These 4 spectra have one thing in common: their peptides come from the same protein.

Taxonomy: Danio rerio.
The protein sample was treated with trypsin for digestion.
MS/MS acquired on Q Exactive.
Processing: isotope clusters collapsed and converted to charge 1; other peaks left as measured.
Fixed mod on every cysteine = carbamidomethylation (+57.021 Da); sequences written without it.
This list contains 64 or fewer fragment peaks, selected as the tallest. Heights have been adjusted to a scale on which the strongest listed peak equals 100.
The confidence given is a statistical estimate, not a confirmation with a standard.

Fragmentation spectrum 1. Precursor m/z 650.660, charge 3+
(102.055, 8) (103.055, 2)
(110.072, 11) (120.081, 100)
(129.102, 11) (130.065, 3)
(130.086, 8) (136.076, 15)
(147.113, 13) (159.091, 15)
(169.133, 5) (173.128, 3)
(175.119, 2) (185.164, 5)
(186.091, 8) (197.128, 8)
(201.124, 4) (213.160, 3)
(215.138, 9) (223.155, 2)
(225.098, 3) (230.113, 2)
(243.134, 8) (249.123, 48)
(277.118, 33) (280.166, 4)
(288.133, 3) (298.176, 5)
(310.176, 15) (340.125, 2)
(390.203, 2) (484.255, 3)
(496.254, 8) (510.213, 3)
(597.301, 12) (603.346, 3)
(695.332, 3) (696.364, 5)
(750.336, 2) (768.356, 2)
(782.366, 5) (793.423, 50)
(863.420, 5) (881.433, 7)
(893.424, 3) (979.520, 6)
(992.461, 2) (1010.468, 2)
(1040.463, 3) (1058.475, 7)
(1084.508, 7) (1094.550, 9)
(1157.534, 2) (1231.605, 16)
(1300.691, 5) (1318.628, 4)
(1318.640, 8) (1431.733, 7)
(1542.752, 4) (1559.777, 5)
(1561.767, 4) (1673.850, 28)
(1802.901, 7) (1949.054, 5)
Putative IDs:
  FELELSHDSVPVTWYK [very strong]
Fragment assignments:
immonium E: 102.055
immonium H: 110.072
immonium F: 120.081
y1-H2O: 129.102
y1-NH3: 130.086
immonium Y: 136.076
y1: 147.113
immonium W: 159.091
int. VP-CO: 169.133
int. LS-CO: 173.128
int. VP: 197.128
int. LS: 201.124
int. EL-CO: 215.138
int. SH: 225.098
int. EL: 243.134
a2: 249.123
b2: 277.118
int. PVT-H2O: 280.166
int. TW: 288.133
int. PVT: 298.176
y2: 310.176
int. SHD: 340.125
b3: 390.203
int. PVTW: 484.255
y3: 496.254
y4: 597.301
y5: 696.364
y6: 793.423
b15-H2O^2+: 893.424
y8: 979.520
b9-H2O: 1040.463
b9: 1058.475
y9: 1094.550
b10: 1157.534
y10: 1231.605
y11: 1318.640
y12: 1431.733
y13-H2O: 1542.752
y14: 1673.850
y15: 1802.901

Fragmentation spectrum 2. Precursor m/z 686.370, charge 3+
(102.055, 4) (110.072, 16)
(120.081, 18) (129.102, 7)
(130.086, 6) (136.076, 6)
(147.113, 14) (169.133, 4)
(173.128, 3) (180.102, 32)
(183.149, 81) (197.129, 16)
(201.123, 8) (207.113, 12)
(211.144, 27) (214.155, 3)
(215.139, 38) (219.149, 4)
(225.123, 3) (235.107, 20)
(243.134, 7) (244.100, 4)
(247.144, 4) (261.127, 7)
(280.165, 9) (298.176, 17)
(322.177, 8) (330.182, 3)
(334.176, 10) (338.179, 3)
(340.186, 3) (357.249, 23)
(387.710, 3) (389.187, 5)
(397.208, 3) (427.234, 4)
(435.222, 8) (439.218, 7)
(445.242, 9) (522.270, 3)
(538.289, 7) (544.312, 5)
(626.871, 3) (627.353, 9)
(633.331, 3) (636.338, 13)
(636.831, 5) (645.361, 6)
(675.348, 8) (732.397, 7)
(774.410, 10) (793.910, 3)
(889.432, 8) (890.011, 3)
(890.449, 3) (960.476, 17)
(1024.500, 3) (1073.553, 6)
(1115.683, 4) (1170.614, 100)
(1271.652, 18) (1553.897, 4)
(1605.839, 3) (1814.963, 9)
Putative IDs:
  ELPISFVTPLADVHVYEK [very strong]
Fragment assignments:
a1: 102.055
immonium H: 110.072
immonium F: 120.081
y1-H2O: 129.102
y1-NH3: 130.086
immonium Y: 136.076
y1: 147.113
int. IS-CO: 173.128
int. LP-CO: 183.149
int. IS: 201.123
int. SF-CO: 207.113
int. LP: 211.144
a2: 215.139
int. FV-CO: 219.149
b2-H2O: 225.123
int. SF: 235.107
b2: 243.134
int. FV: 247.144
int. PIS-H2O: 280.165
int. PIS: 298.176
b3-H2O: 322.177
int. SFV: 334.176
y5^2+: 338.179
b3: 340.186
y6^2+: 387.710
int. PLAD: 397.208
int. SFVT: 435.222
y3: 439.218
int. PISF: 445.242
y4: 538.289
int. PISFV: 544.312
int. PLADVH: 633.331
y11^2+: 636.338
int. PISFVT: 645.361
y5: 675.348
y6: 774.410
y14-H2O^2+: 793.910
y7: 889.432
y8: 960.476
y9: 1073.553
y10: 1170.614
y11: 1271.652
y16: 1814.963

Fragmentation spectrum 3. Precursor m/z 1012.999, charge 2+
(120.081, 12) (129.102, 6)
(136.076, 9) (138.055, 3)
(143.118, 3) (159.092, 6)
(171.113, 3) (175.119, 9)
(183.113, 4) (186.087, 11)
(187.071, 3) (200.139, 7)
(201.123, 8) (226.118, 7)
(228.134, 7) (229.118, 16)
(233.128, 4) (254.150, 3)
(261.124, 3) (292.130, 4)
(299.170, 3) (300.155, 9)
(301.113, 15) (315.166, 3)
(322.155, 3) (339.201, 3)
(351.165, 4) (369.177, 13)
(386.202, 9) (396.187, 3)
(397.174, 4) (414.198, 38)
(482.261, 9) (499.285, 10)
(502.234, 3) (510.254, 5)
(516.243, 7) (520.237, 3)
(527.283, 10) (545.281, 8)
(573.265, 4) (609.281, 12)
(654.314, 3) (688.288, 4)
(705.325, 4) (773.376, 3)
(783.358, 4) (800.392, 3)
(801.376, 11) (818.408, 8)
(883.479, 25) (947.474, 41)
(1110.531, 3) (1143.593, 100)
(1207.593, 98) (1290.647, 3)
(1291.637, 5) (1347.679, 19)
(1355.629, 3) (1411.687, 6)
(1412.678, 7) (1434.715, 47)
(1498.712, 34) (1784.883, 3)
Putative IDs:
  LDANISGFPYPQITWM[Oxidation]R [very strong]
Fragment assignments:
immonium F: 120.081
immonium Y: 136.076
immonium W: 159.092
y1: 175.119
int. AN: 186.087
int. DA: 187.071
int. NI-CO: 200.139
a2: 201.123
int. PQ: 226.118
int. NI: 228.134
b2: 229.118
int. PY-CO: 233.128
int. PY: 261.124
int. SGF: 292.130
int. ANI: 299.170
b3: 300.155
int. DAN: 301.113
int. NIS: 315.166
y2: 322.155
int. PQI: 339.201
a4: 386.202
b4-H2O: 396.187
b4-NH3: 397.174
b4: 414.198
a5: 499.285
b5-NH3: 510.254
b5: 527.283
y4-CH4SO: 545.281
y4: 609.281
b7-NH3: 654.314
b8-H2O: 800.392
b8-NH3: 801.376
b8: 818.408
y7-CH4SO: 883.479
y7: 947.474
y8: 1110.531
y9-CH4SO: 1143.593
y9: 1207.593
y11-CH4SO: 1347.679
y11: 1411.687
y11 13C: 1412.678
y12-CH4SO: 1434.715
y12: 1498.712

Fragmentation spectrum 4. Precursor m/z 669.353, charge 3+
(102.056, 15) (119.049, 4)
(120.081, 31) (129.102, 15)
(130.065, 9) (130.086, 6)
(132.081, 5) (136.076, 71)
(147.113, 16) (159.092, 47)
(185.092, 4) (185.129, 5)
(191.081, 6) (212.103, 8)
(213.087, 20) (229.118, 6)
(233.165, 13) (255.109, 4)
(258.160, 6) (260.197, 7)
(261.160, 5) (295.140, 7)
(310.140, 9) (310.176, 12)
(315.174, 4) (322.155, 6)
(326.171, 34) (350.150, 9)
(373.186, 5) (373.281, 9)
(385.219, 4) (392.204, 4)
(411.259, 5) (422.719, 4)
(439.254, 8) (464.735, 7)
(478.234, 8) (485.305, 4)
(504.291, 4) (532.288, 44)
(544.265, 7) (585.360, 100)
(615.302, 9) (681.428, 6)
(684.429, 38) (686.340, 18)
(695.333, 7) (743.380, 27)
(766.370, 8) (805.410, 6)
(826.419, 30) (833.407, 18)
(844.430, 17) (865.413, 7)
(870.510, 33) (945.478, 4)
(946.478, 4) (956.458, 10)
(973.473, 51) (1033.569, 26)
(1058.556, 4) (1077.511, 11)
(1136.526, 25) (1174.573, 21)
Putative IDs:
  DRIFPNTEYWVPDLLK [very strong]
Fragment assignments:
immonium E: 102.056
immonium F: 120.081
y1-H2O: 129.102
y1-NH3: 130.086
immonium Y: 136.076
y1: 147.113
immonium W: 159.092
int. PD-CO: 185.092
int. PN: 212.103
int. PD: 213.087
int. DL: 229.118
int. IF-CO: 233.165
b2-NH3: 255.109
y2: 260.197
int. IF: 261.160
b5^2+: 315.174
int. YW-CO: 322.155
int. PDL: 326.171
int. YW: 350.150
y3: 373.281
b3: 385.219
b7^2+: 422.719
int. PDLL: 439.254
b8-H2O^2+: 478.234
a4: 504.291
b4: 532.288
y5: 585.360
y6: 684.429
b6: 743.380
b7-H2O: 826.419
b7: 844.430
b14-NH3^2+: 865.413
y7: 870.510
a8: 945.478
a8 13C: 946.478
b8: 973.473
y8: 1033.569
b9: 1136.526

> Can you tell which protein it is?
Titin isoform X1 (ttn.2, A0AC58GHF7).